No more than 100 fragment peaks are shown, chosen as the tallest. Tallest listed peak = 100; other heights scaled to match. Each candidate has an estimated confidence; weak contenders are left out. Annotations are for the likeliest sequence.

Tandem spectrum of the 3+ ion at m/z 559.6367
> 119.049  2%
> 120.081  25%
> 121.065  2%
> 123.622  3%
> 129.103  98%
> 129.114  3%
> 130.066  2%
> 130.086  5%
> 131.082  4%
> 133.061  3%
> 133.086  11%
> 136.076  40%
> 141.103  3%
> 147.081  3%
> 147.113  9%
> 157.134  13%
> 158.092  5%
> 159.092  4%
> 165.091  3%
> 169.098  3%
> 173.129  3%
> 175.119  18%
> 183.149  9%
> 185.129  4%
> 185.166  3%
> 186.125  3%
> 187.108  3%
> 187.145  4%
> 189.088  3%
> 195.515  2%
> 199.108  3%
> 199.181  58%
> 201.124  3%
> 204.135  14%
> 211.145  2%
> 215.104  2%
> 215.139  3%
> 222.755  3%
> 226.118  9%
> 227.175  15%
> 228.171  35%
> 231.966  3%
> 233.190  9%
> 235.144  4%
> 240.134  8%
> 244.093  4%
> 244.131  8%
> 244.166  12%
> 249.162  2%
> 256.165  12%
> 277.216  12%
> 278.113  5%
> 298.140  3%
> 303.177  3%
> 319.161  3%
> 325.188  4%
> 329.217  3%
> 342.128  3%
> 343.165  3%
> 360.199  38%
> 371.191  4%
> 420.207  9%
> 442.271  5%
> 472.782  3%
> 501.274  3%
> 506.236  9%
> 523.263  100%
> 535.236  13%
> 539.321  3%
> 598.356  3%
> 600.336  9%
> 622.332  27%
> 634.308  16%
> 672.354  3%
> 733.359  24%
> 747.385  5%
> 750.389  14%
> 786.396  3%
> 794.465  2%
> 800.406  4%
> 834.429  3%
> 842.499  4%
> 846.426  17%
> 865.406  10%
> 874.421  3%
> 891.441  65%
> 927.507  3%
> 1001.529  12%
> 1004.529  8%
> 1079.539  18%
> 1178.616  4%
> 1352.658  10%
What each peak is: y1 +R (175.119), y3 +GA (303.177), y4 +G (360.199), y5 +Y (523.263), y6 +V (622.332), y7 +Q (750.389), y8 +D (865.406), y10 +TL (1079.539), y11 +V (1178.616), b2 +(cam)-VV (256.165), b3 +D (371.191), b5 +KV (598.356), b8 +TLD (927.507), y1-NH3 (158.092), y5-NH3 (506.236), y7-NH3 (733.359), b7-H2O (794.465), a1 (129.103), a2 (228.171), int. VT-CO (173.129), int. VD-CO (187.108), int. TL-CO (187.145), int. VT (201.124), int. VD (215.104), int. TL (215.139), int. DQ (244.093), int. DK (244.131), int. YGG (278.113), int. KVT (329.217), R immonium (129.114), Y immonium (136.076)
Candidates:
  (cam)-VVDKVTLDQVYGGAR (0.75)
Measured neutral mass: 1675.888 Da

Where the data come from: Species of origin: Verticillium dahliae JR2. Protease used: trypsin. Run on Q Exactive HF. The peak lists were processed by MaxQuant, which moves fragments of known charge to their 1+ m/z.